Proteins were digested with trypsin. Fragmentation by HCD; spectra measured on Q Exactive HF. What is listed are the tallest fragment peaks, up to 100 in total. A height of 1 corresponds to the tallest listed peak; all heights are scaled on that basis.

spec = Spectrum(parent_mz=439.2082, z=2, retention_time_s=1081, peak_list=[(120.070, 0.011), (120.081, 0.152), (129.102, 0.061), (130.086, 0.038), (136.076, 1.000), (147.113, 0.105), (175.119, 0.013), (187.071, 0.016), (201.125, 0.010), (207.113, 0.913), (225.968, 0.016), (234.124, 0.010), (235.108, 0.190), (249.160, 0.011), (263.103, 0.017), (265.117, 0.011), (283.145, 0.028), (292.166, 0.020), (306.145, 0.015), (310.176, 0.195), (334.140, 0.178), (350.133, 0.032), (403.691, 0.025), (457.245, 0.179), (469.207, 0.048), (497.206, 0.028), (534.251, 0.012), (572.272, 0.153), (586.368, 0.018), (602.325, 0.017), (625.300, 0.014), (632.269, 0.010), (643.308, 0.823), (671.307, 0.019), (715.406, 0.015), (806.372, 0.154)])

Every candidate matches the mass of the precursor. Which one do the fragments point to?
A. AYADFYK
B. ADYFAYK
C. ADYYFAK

Answer: A, AYADFYK. b and y ion matches: 9 for A, 7 for B and 5 for C.

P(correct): 99%
Identified fragments: 120.081 [imm F] | 129.102 [y1-H2O] | 130.086 [y1-NH3] | 136.076 [imm Y] | 147.113 [y1] | 187.071 [int AD] | 207.113 [a2] | 235.108 [b2] | 263.103 [int DF] | 292.166 [y2-H2O] | 306.145 [b3] | 310.176 [y2] | 334.140 [int ADF] | 350.133 [int YAD] | 403.691 [y6^2] | 457.245 [y3] | 497.206 [int YADF] | 572.272 [y4] | 625.300 [y5-H2O] | 643.308 [y5] | 806.372 [y6]